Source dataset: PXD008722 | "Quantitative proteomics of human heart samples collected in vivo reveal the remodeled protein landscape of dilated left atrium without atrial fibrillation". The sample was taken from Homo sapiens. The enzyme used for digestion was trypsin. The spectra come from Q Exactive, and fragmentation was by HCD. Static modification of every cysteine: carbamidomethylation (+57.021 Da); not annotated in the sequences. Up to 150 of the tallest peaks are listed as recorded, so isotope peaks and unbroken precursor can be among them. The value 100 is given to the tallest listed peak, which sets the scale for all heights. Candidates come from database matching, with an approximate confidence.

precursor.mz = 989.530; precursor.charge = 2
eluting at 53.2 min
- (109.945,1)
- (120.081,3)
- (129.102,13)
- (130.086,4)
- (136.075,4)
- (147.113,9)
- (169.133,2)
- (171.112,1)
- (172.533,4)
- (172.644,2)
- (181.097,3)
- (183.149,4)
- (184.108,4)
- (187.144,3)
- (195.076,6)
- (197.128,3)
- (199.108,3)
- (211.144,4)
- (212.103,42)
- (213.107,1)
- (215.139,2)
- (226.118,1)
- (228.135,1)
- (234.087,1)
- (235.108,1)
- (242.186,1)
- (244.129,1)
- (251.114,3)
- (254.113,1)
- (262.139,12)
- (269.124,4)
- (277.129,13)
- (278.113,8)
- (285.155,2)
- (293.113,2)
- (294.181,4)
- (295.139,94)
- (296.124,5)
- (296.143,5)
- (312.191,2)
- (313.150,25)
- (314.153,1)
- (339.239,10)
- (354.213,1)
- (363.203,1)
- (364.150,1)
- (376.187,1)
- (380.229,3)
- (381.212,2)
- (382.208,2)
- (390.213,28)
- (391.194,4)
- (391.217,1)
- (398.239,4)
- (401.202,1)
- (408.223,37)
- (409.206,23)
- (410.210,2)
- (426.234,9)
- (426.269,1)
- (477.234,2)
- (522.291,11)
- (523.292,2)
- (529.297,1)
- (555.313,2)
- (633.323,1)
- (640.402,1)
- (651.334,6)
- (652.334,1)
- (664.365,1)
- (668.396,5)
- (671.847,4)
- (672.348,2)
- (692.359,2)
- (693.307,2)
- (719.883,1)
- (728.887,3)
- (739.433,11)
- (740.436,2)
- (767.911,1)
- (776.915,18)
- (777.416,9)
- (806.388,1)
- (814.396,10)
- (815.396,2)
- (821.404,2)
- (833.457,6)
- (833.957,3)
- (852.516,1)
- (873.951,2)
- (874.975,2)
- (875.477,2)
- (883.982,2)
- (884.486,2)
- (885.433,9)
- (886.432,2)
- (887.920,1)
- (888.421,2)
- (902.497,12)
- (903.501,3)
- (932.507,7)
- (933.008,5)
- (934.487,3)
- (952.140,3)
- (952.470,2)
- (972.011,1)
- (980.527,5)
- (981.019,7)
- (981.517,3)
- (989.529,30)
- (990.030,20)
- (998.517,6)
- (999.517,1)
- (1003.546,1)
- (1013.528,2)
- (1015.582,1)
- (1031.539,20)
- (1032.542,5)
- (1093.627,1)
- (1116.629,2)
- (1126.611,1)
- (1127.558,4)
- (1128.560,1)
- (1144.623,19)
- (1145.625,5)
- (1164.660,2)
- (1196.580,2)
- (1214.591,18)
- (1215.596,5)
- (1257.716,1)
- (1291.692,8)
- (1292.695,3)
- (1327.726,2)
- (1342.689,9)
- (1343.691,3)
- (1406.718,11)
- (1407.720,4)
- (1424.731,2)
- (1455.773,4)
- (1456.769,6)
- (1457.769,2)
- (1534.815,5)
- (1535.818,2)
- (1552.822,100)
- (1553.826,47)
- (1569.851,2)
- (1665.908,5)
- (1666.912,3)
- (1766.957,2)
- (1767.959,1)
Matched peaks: 147.113 [y(1) +K] | 262.139 [y(2) +D] | 409.206 [y(3) +F] | 522.291 [y(4) +I] | 651.334 [y(5) +E] | 814.396 [y(6) +Y] | 885.433 [y(7) +A] | 998.517 [y(8) +L] | 1127.558 [y(9) +E] | 1214.591 [y(10) +S] | 1342.689 [y(11) +K] | 671.847 [y(11)++] | 1455.773 [y(12) +L] | 1552.822 [y(13) +P] | 776.915 [y(13)++] | 1665.908 [y(14) +I] | 833.457 [y(14)++] | 1766.957 [y(15) +T] | 883.982 [y(15)++] | 932.507 [y(16)++ +P] | 212.103 [b(2) +NP] | 313.150 [b(3) +T] | 426.234 [b(4) +I] | 1093.627 [b(10)] | 1164.660 [b(11) +A] | 1327.726 [b(12) +Y] | 664.365 [b(12)++] | 1456.769 [b(13) +E] | 728.887 [b(13)++] | 1569.851 [b(14) +I] | 129.102 [y(1)-H2O] | 130.086 [y(1)-NH3] | 244.129 [y(2)-H2O] | 391.194 [y(3)-H2O] | 633.323 [y(5)-H2O] | 1196.580 [y(10)-H2O] | 1534.815 [y(13)-H2O] | 767.911 [y(13)-H2O++] | 874.975 [y(15)-H2O++] | 195.076 [b(2)-NH3] | 295.139 [b(3)-H2O] | 296.124 [b(3)-NH3] | 408.223 [b(4)-H2O] | 719.883 [b(13)-H2O++] | 184.108 [a(2)] | 285.155 [a(3)] | 398.239 [a(4)] | 989.529 [precursor++] | 171.112 [int(PT-CO)] | 181.097 [int(PT-H2O)] | 183.149 [int(IP-CO)] | 187.144 [int(TI-CO)] | 197.128 [int(TI-H2O)] | 199.108 [int(PT)] | 211.144 [int(IP)] | 215.139 [int(TI)] | 235.108 [int(AY)] | 242.186 [int(LK)] | 293.113 [int(YE)] | 294.181 [int(PTI-H2O)] | 312.191 [int(PTI)] | 339.239 [int(PLK)] | 364.150 [int(AYE)] | 376.187 [int(IFD)] | 401.202 [int(SELA)] | 426.269 [int(PLKS)] | 477.234 [int(ELAY)] | 555.313 [int(PLKSE)] | 668.396 [int(PLKSEL)] | 120.081 [immonium F] | 136.075 [immonium Y] | 213.107 [b(2) M+1] | 296.143 [b(3)-H2O M+1] | 314.153 [b(3) M+1] | 410.210 [y(3) M+1] | 523.292 [y(4) M+1] | 652.334 [y(5) M+1] | 672.348 [y(11)++ M+1] | 777.416 [y(13)++ M+1] | 815.396 [y(6) M+1] | 833.957 [y(14)++ M+1] | 875.477 [y(15)-H2O++ M+1] | 884.486 [y(15)++ M+1] | 886.432 [y(7) M+1] | 933.008 [y(16)++ M+1] | 990.030 [precursor++ M+1] | 999.517 [y(8) M+1] | 1128.560 [y(9) M+1] | 1215.596 [y(10) M+1] | 1343.691 [y(11) M+1] | 1457.769 [b(13) M+1] | 1535.818 [y(13)-H2O M+1] | 1553.826 [y(13) M+1] | 1666.912 [y(14) M+1] | 1767.959 [y(15) M+1]
Leading candidate: NPTIPLKSELAYEIFDK [0.99]
Mods: none
Chemical formula: C92H144N20O28
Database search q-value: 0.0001
Organism: Homo sapiens
Precursor neutral mass: 1977.045 Da
Order taken from the database: none